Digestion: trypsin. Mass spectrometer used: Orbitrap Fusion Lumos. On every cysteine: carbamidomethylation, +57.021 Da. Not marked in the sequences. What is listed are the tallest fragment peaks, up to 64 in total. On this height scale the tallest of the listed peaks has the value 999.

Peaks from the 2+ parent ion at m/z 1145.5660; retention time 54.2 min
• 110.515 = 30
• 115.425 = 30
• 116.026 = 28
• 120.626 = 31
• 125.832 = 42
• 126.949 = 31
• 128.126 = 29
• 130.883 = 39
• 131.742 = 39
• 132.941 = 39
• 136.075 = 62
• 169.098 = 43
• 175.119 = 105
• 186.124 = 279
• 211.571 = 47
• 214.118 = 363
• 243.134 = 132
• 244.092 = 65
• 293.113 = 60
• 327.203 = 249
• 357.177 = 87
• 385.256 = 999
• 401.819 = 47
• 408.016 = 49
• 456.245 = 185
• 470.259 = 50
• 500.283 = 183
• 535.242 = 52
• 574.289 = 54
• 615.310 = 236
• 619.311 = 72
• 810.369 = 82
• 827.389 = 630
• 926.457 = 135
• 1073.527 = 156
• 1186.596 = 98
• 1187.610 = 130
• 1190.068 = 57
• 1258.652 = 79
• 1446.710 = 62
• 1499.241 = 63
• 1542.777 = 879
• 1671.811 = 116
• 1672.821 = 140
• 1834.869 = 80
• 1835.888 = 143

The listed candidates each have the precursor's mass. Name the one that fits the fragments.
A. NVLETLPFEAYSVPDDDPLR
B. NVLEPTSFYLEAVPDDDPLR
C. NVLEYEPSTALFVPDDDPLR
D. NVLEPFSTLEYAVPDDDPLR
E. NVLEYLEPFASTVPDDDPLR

C, that is, NVLEYEPSTALFVPDDDPLR. For the b and y ions, the match counts are 10 for A, 10 for B, 14 for C, 10 for D and 12 for E.

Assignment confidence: very high
Identified fragments: Imm-Y 136.08; y1+ 175.12; a2+ 186.12; b2+ 214.12; int(LE) 243.13; int(EY) 293.11; b3+ 327.20; int(PSTA) 357.18; y3+ 385.26; b4+ 456.25; int(PSTAL) 470.26; y4+ 500.28; int(LEYE) 535.24; y5+ 615.31; b5+ 619.31; y7-NH3+ 810.37; y7+ 827.39; y8+ 926.46; y9+ 1073.53; b13-NH3+ 1446.71; y14+ 1542.78; y15+ 1671.81; y15+ 13C 1672.82; y16+ 1834.87; y16+ 13C 1835.89